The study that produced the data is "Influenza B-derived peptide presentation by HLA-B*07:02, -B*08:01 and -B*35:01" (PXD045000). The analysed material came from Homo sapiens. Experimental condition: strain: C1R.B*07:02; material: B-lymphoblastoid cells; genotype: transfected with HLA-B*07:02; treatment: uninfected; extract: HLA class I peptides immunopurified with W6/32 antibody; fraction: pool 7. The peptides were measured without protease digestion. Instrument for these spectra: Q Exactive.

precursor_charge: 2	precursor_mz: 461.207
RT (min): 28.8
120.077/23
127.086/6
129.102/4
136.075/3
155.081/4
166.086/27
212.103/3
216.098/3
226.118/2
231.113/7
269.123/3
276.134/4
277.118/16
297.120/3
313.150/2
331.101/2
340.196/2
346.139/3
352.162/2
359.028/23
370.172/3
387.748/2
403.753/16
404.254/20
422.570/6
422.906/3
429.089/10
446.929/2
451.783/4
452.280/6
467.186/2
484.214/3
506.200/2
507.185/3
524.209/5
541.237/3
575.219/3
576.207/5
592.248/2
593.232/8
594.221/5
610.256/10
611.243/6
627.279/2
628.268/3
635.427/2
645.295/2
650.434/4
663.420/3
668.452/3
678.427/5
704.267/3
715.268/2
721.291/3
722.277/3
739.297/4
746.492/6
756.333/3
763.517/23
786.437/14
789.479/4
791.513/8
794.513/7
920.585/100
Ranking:
#1 GPNTNGSQF: very high, 99%
Mods: none
Molecular formula: C38H56N12O15
Backbone bonds with an ion: 7 of 8
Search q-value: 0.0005
Residues the ladder does not order: G1-P2
Identified fragments:
120.077/23 [?]
127.086/6 [a2]
129.102/4 [?]
136.075/3 [?]
155.081/4 [b2]
166.086/27 [y1]
212.103/3 [?]
216.098/3 [?]
226.118/2 [?]
231.113/7 [?]
269.123/3 [b3]
276.134/4 [y2-H2O]
277.118/16 [y2-NH3]
297.120/3 [?]
313.150/2 [internal PNT]
331.101/2 [?]
340.196/2 [?]
346.139/3 [?]
352.162/2 [b4-H2O]
359.028/23 [?]
370.172/3 [b4]
387.748/2 [?]
403.753/16 [?]
404.254/20 [?]
422.570/6 [?]
422.906/3 [?]
429.089/10 [?]
446.929/2 [?]
451.783/4 [?]
452.280/6 [?]
467.186/2 [b5-NH3]
484.214/3 [b5]
506.200/2 [?]
507.185/3 [?]
524.209/5 [b6-NH3]
541.237/3 [b6]
575.219/3 [?]
576.207/5 [?]
592.248/2 [?]
593.232/8 [?]
594.221/5 [?]
610.256/10 [b7-H2O]
611.243/6 [b7-NH3]
627.279/2 [?]
628.268/3 [b7]
635.427/2 [?]
645.295/2 [?]
650.434/4 [?]
663.420/3 [?]
668.452/3 [?]
678.427/5 [?]
704.267/3 [?]
715.268/2 [?]
721.291/3 [?]
722.277/3 [?]
739.297/4 [b8-NH3]
746.492/6 [?]
756.333/3 [b8]
763.517/23 [?]
786.437/14 [?]
789.479/4 [?]
791.513/8 [?]
794.513/7 [?]
920.585/100 [?]
Likely co-fragmented peptide: KPNKPLIL (2+, m/z 461.81): 340.196 is b3 | 678.427 is b6 | 791.513 is b7 | 794.513 is y7